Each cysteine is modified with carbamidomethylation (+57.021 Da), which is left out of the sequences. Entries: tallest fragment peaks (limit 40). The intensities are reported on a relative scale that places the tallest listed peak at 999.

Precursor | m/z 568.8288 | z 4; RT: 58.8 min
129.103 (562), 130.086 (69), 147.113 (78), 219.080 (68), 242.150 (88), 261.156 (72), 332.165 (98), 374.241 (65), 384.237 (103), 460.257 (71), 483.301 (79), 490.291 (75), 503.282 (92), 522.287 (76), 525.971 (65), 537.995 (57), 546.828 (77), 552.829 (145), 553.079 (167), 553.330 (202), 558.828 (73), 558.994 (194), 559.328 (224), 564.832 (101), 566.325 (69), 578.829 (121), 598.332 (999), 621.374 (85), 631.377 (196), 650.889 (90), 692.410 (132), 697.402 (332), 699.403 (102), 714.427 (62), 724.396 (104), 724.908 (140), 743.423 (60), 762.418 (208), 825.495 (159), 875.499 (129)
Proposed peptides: {"RVQVDVKM[Oxidation]AILQIMKELNK": "99%"}
Modifications: oxidation on M8
Elemental formula: C99H178N28O28S2
Calculated mass: 2271.2807 Da
Explained intensity: 84%
Backbone bonds with an ion: 15 of 18
From protein: Transcription intermediary factor 1-beta (TRIM28, Q13263)
Order taken from the database: R1-Q3, L11-Q12
Fragment ions:
129.103 562 y1-H2O
130.086 69 y1-NH3
147.113 78 y1
219.080 68 internal M[Oxidation]A
242.150 88 internal LQ
261.156 72 y2
332.165 98 internal M[Oxidation]AI
374.241 65 y3
384.237 103 b3
460.257 71 internal KM[Oxidation]AI
483.301 79 b4
490.291 75 ?
503.282 92 y4
522.287 76 b9^2
525.971 65 y13^3
537.995 57 ?
546.828 77 ?
552.829 145 prec-CH4SO^4
553.079 167 prec-CH4SO^4+i
553.330 202 prec-CH4SO^4+2i
558.828 73 y9^2
558.994 194 y14^3
559.328 224 y14^3+i
564.832 101 ?
566.325 69 ?
578.829 121 b10^2
598.332 999 b5
621.374 85 ?
631.377 196 y5
650.889 90 y11^2
692.410 132 ?
697.402 332 b6
699.403 102 b12^2
714.427 62 ?
724.396 104 ?
724.908 140 ?
743.423 60 ?
762.418 208 y6
825.495 159 b7
875.499 129 y7

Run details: The origin of the sample is Homo sapiens. Proteins were proteolysed with trypsin. Peptides were fragmented with HCD.